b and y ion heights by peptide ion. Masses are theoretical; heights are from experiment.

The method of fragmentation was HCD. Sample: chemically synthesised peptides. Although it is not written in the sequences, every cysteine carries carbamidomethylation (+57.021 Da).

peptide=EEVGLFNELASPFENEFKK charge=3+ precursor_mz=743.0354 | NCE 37
147.113/172 "y1"|259.092/672 "b2"|275.208/135 "y2"|358.161/43 "b3"
422.276/179 "y3"|519.766/317 "y8^2"|528.266/82 "b5"|551.319/101 "y4"
563.282/157 "y9^2"|665.362/289 "y5"|675.335/51 "b6"|719.864/30 "y12^2"
794.404/203 "y6"|918.420/87 "b8"|935.473/45 "y16^2"|941.473/201 "y7"
1038.526/1000 "y8"|1125.557/664 "y9"|1196.595/664 "y10"|1309.679/237 "y11"
1438.721/83 "y12"|1552.764/52 "y13"

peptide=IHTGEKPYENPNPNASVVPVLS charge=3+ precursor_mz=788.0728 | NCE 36
106.050/17 "y1"|110.071/223 "H immonium"|219.134/783 "y2"|251.150/1000 "b2"
415.255/792 "y4"|514.324/76 "y5"|538.262/122 "b5"|585.283/141 "b10^2"
633.809/111 "b11^2"|666.357/232 "b6"|690.831/580 "b12^2"|739.357/65 "b13^2"
796.379/166 "b14^2"|831.897/246 "b15^2"|875.413/164 "b16^2"|924.947/62 "b17^2"
926.473/72 "b8"|974.482/74 "b18^2"|1055.516/174 "b9"|1169.559/397 "b10"
1266.611/39 "b11"|1380.654/487 "b12"

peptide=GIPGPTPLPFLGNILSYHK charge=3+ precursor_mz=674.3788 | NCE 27
147.113/129 "y1"|171.113/171 "b2"|268.166/66 "b3"|284.172/118 "y2"
324.179/36 "y5^2"|325.187/417 "b4"|380.721/92 "y6^2"|437.743/87 "y7^2"
447.235/96 "y3"|466.253/390 "y8^2"|522.795/238 "y9^2"|523.287/241 "b6"
534.267/526 "y4"|620.340/164 "b7"|644.856/920 "y11^2"|647.351/1000 "y5"
733.424/495 "b8"|749.924/945 "y13^2"|760.435/184 "y6"|800.448/156 "y14^2"
848.975/769 "y15^2"|874.478/266 "y7"|877.485/709 "y16^2"|926.012/377 "y17^2"
931.500/936 "y8"|977.545/532 "b10"|1044.584/238 "y9"|1090.630/83 "b11"
1147.651/64 "b12"|1191.652/79 "y10"|1261.694/151 "b13"|1288.705/333 "y11"
1374.778/36 "b14"

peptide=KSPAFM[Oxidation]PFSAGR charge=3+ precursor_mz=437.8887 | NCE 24
175.119/12 "y1"|216.134/10 "b2"|232.140/28 "y2"|303.178/56 "y3"
317.669/203 "y6^2"|339.668/193 "b6^2"|384.224/78 "b4"|390.210/397 "y4"
391.187/34 "y7^2"|531.293/577 "b5"|537.278/102 "y5"|548.766/33 "y10^2"
634.331/1000 "y6"|678.328/198 "b6"

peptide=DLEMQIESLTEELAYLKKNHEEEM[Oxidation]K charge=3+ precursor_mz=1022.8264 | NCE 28
147.113/105 "y1"|229.118/669 "b2"|294.148/113 "y2"|358.161/974 "b3"
489.201/183 "b4"|617.260/223 "b5"|730.344/223 "b6"|1061.030/125 "y17^2"
1104.546/533 "y18^2"|1169.068/1000 "y19^2"|1225.610/530 "y20^2"|1289.639/372 "y21^2"
1355.159/327 "y22^2"|1419.680/144 "y23^2"

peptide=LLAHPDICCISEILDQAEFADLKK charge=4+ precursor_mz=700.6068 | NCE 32
130.102/40 "y3^3"|147.113/444 "y1"|227.175/623 "b2"|275.208/289 "y2"
284.160/52 "y7^3"|298.213/97 "b3"|324.179/101 "b6^2"|380.721/94 "b7^2"
388.292/272 "y3"|435.271/347 "b4"|460.737/235 "b8^2"|503.319/207 "y4"
507.272/79 "y13^3"|540.752/207 "b9^2"|574.356/250 "y5"|582.798/308 "y10^2"
597.294/72 "b10^2"|627.320/72 "y16^3"|639.340/512 "y11^2"|640.810/108 "b11^2"
647.351/371 "b6"|695.882/519 "y12^2"|705.331/65 "b12^2"|721.424/411 "y6"
760.435/696 "b7"|803.920/1000 "y14^2"|850.467/385 "y7"|860.462/325 "y15^2"
920.466/451 "b8"|921.504/632 "y8"|940.477/240 "y16^2"|1049.563/185 "y9"
1080.496/412 "b9"|1164.589/583 "y10"|1277.674/372 "y11"

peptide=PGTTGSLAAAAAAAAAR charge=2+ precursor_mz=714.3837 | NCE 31
155.081/194 "b2"|175.119/93 "y1"|246.156/25 "y2"|256.129/260 "b3"
317.193/54 "y3"|357.177/120 "b4"|388.230/67 "y4"|414.198/50 "b5"
459.267/132 "y5"|501.230/104 "b6"|530.305/187 "y6"|601.342/338 "y7"
614.314/114 "b7"|637.347/15 "y15^2"|672.379/498 "y8"|685.352/137 "b8"
743.416/765 "y9"|756.389/115 "b9"|814.453/1000 "y10"|827.426/63 "b10"
898.463/34 "b11"|927.537/345 "y11"|969.500/24 "b12"|1014.569/228 "y12"
1040.537/16 "b13"|1071.591/378 "y13"|1111.574/13 "b14"|1172.638/205 "y14"
1273.686/52 "y15"|1330.707/86 "y16"

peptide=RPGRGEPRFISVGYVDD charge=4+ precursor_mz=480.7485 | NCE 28
134.045/269 "y1"|249.072/334 "y2"|327.178/36 "b6^2"|348.140/10 "y3"
418.567/12 "b11^3"|451.590/14 "b12^3"|470.597/283 "b13^3"|524.951/1000 "b14^3"
557.974/476 "b15^3"|596.316/929 "b16^3"|653.348/9 "b6"|676.881/15 "b12^2"
705.392/207 "b13^2"|786.923/311 "b14^2"

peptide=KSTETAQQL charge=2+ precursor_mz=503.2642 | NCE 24
132.102/396 "y1"|260.160/304 "y2"|373.688/314 "b7^2"|388.219/73 "y3"
437.717/569 "b8^2"|446.225/159 "b4"|547.272/220 "b5"|560.304/72 "y5"
618.309/543 "b6"|746.368/1000 "b7"|874.427/427 "b8"